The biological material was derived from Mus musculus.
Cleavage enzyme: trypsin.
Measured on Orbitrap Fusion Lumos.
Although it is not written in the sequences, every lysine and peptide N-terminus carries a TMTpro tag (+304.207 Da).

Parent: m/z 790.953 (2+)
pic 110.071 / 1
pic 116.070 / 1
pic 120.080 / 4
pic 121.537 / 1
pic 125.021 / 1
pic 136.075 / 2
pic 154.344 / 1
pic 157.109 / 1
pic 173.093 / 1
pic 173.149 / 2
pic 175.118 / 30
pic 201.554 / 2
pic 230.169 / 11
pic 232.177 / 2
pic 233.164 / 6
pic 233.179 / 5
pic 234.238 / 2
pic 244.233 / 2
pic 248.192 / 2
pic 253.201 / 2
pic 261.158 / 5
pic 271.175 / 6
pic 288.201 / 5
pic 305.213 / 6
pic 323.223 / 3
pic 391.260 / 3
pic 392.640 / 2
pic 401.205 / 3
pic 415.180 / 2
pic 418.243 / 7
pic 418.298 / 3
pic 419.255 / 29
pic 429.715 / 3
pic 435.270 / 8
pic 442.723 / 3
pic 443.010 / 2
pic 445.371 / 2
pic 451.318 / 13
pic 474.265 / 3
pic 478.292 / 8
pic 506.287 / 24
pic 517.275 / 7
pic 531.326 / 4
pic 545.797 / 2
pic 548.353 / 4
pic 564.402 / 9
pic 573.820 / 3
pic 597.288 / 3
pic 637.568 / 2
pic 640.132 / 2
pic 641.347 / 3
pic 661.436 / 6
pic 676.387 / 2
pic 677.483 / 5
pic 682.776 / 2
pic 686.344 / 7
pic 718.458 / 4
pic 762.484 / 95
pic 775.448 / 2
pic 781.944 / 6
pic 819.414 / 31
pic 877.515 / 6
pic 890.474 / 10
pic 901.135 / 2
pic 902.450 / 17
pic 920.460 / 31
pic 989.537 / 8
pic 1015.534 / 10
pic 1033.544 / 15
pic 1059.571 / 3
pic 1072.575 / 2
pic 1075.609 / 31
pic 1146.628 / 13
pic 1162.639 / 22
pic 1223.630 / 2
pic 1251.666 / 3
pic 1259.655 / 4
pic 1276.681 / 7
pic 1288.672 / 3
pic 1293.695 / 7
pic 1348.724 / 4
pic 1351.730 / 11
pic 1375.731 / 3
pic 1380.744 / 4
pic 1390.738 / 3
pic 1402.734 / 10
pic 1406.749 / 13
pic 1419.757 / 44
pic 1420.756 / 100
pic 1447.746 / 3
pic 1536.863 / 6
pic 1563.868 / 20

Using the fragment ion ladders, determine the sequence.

The precursor m/z of 790.953 at charge 2+ translates to a neutral mass of 1579.891 Da.

Reading the y ions from the C-terminus, with water plus a proton (19.018) as the start:
y1 175.118: +156.100 = R
y2 288.201: +113.083 = L/I
y3 435.270: +147.069 = F
y4 548.353: +113.083 = L/I
y5 661.436: +113.083 = L/I
y6 762.484: +101.048 = T
y7 877.515: +115.031 = D
y9 1075.609: +198.094 = possibly P + T
y10 1162.639: +87.030 = S
From the final y ion to the whole peptide (MH+): 418.26 = N with the terminal +304.21

Start at 1.007 (a proton) and follow the b series from the N-terminus:
b1 419.255: +418.248 = N with the terminal +304.21
b2 506.287: +87.032 = S
b 819.414: +313.127 = an open gap
b 920.460: +101.046 = T
b 1033.544: +113.084 = L/I
b 1146.628: +113.084 = L/I
b 1293.695: +147.067 = F
End of the b ladder to MH+ - H2O: 269.19 = possibly L/I + R

Sequence with mass gaps: NS[gap 198.094]DTLLFLR. L = Leu or Ile.

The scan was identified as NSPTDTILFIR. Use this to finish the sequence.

198.094: PT, 198.100 by calculation
Calculated mass 1579.889 Da; observed 1579.891 Da.

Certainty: 99%
Explained peaks: 120.080 is immonium F; 157.109 is y1-H2O; 175.118 is y1; 233.164 is internal-LF-CO; 261.158 is internal-LF; 271.175 is y2-NH3; 288.201 is y2; 305.213 is whole tag; 391.260 is a1; 415.180 is internal-PTDT; 418.243 is y3-NH3; 419.255 is b1; 435.270 is y3; 478.292 is a2; 506.287 is b2; 531.326 is y4-NH3; 548.353 is y4; 641.347 is internal-PTDTIL; 661.436 is y5; 762.484 is y6; 781.944 is precursor-H2O++; 819.414 is b5; 877.515 is y7; 902.450 is b6-H2O; 920.460 is b6; 1015.534 is b7-H2O; 1033.544 is b7; 1075.609 is y9; 1146.628 is b8; 1162.639 is y10; 1293.695 is b9